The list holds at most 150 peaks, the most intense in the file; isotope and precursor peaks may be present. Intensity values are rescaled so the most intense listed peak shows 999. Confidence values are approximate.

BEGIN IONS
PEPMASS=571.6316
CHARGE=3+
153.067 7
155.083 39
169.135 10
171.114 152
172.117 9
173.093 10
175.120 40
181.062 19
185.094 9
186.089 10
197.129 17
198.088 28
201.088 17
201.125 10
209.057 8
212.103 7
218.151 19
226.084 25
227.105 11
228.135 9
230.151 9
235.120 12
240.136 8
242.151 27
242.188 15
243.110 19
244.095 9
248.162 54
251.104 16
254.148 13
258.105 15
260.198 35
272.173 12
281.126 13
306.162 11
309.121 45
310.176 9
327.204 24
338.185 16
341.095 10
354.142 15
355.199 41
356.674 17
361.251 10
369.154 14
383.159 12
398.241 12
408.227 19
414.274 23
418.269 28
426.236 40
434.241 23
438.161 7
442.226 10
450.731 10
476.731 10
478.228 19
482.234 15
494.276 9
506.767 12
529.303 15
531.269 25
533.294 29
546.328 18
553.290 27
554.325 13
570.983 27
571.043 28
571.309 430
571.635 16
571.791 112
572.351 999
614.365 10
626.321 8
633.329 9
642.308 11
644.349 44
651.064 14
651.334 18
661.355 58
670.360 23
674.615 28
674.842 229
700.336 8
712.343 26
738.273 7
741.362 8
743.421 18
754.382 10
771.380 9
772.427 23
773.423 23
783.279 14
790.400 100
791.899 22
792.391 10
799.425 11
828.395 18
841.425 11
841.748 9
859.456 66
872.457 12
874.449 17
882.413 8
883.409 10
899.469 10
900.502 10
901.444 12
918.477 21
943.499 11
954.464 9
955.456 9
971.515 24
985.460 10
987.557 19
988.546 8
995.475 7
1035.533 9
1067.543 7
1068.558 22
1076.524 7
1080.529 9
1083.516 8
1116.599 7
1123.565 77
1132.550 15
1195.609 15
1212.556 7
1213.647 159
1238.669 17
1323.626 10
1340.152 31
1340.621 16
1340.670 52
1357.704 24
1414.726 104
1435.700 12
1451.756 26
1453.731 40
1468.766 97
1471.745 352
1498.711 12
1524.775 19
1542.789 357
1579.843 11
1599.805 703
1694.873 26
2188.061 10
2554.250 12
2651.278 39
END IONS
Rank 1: LGAGGGSPEKSPSAQELK
ID confidence: 0.99
Close rivals: none found
PTMs: none
Chemical formula: C72H121N21O27
Theoretical neutral mass: 1711.8741 Da
Precursor error: -0.6 ppm
Intensity explained: 37%
Backbone bonds with an ion: 12 of 17
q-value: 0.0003
Source protein: E3 ubiquitin-protein ligase CHIP (STUB1, Q9UNE7)
Position in protein: 13-30
Organism: Homo sapiens
Residues the ladder does not order: G6-S7, S13-E16, L17-K18
Assigned peaks: 171.11 b2, 172.12 b2 isotope, 185.09 internal SP, 186.09 internal GAG, 227.11 internal PE, 242.15 b3, 242.19 y2-H2O, 243.11 internal GAGG, 260.20 y2, 338.19 y6++, 355.20 internal PEK, 482.23 b7-H2O, 494.28 y9++, 571.64 parent+++, 626.32 internal PEKSPS, 772.43 y7, 791.90 y17-NH3++, 859.46 y8, 987.56 y9, 1116.60 y10, 1213.65 y11, 1357.70 y13, 1414.73 y14, 1435.70 b16-H2O, 1453.73 y15-H2O, 1471.75 y15, 1524.78 y16-H2O, 1542.79 y16, 1599.81 y17

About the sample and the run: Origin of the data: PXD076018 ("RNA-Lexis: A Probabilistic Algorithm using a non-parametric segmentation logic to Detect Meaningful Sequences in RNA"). organism=Homo sapiens. Protein cleavage by trypsin. Instrument | Orbitrap Exploris 480. Peaks come from MaxQuant's processed lists, in which most multiply charged fragments are given as 1+.